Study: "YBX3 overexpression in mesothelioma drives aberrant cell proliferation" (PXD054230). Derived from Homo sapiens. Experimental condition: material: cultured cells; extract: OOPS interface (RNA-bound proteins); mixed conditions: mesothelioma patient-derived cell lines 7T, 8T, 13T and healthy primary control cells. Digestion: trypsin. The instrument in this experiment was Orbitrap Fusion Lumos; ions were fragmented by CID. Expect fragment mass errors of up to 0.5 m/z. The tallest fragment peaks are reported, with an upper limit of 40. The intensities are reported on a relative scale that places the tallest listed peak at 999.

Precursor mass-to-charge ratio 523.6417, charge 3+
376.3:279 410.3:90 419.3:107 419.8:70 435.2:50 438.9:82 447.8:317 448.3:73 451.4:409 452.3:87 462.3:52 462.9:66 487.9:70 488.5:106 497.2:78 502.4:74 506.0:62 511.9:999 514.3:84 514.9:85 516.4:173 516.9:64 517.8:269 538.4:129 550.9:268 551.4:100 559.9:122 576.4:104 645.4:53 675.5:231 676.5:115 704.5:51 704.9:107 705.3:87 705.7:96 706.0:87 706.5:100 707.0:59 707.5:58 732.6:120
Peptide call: [TMTpro]-ATVVGPDSSK[TMTpro]
Match probability: 99%
Also possible: none found
Elemental formula: C56[13C]14H119N13[15N]4O22
Error: -2.2 ppm
Backbone bonds with an ion: 6 of 9
Protein: Protein RRP5 homolog (PDCD11, Q14690)
Order taken from the database: T2-V3, P6-S8
Ion assignments: 376.3: b1; 419.3: y5++; 447.8: y6++; 451.4: y1; 452.3: y1 isotope; 516.4: b8++; 517.8: parent-H2O+++; 538.4: y2; 550.9: b9-H2O++; 559.9: b9++; 576.4: b3; 675.5: b4; 676.5: b4 isotope; 732.6: b5